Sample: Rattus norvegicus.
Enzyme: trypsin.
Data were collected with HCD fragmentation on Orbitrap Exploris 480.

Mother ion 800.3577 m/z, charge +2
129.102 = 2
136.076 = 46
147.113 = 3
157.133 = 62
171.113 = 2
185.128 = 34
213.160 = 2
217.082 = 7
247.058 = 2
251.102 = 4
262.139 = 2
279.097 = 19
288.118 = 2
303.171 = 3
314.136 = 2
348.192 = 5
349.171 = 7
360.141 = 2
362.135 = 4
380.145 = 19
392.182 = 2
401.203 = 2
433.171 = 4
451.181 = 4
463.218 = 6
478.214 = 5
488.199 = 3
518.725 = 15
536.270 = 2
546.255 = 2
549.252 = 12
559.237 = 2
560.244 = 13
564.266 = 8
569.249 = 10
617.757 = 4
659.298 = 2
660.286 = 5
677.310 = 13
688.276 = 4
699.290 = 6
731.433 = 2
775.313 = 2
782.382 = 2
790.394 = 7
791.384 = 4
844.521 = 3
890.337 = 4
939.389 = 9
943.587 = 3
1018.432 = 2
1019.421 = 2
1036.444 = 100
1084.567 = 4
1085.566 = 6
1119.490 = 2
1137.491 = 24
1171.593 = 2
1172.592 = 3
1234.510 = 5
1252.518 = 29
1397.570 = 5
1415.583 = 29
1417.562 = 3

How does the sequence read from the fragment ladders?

Precursor at m/z 800.3577 and 2+, hence neutral mass 1598.701 Da.

y series, read from the C-terminus, beginning at water plus a proton (19.018):
y1 147.113: +128.095 = K
y2 262.139: +115.026 = D
y3 349.171: +87.032 = S
y4 478.214: +129.043 = E
y5 549.252: +71.038 = A
y6 677.310: +128.058 = Q
y7 790.394: +113.084 = L/I
y8 939.389: +148.995 = C(+45.99)
y9 1036.444: +97.055 = P
y10 1137.491: +101.047 = T
y11 1252.518: +115.027 = D
y12 1415.583: +163.065 = Y
Delta mass, final y ion to intact peptide (MH+): 184.13 = tentatively A + L/I, order unknown

b series, read from the N-terminus, starting from a proton (1.007):
b2 185.128: +184.121 = tentatively A + L/I, order unknown
b3 348.192: +163.064 = Y
b4 463.218: +115.026 = D
b5 564.266: +101.048 = T

Putting the steps together: [184.121 Da]YDTPC(mmts)LQAESDK. This is not a full sequence. L stands for leucine or isoleucine, which have the same mass.

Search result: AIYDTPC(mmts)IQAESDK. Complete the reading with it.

AI weighs 184.121, for the gap of 184.121.
Peptide mass: 1598.696 Da (calculated).

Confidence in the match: 99%
Marked peaks: 129.102 y1-H2O; 136.076 immonium Y; 147.113 y1; 157.133 a2; 185.128 b2; 217.082 int(DT); 247.058 int(PC(mmts)); 251.102 int(YD-CO); 262.139 y2; 279.097 int(YD); 288.118 int(AES); 314.136 int(DTP); 348.192 b3; 349.171 y3; 360.141 int(PC(mmts)I); 362.135 int(YDT-H2O); 380.145 int(YDT); 392.182 int(IYD); 463.218 b4; 478.214 y4; 488.199 int(PC(mmts)IQ); 518.725 y9^2; 536.270 a5; 546.255 b5-H2O; 549.252 y5; 559.237 int(PC(mmts)IQA); 560.244 y10-H2O^2; 564.266 b5; 569.249 y10^2; 617.757 y11-H2O^2; 659.298 y6-H2O; 660.286 y6-NH3; 677.310 y6; 688.276 int(PC(mmts)IQAE); 699.290 y12-H2O^2; 790.394 y7; 939.389 y8; 1018.432 y9-H2O; 1019.421 y9-NH3; 1036.444 y9; 1119.490 y10-H2O; 1137.491 y10; 1234.510 b11-NH3; 1252.518 y11; 1397.570 y12-H2O; 1415.583 y12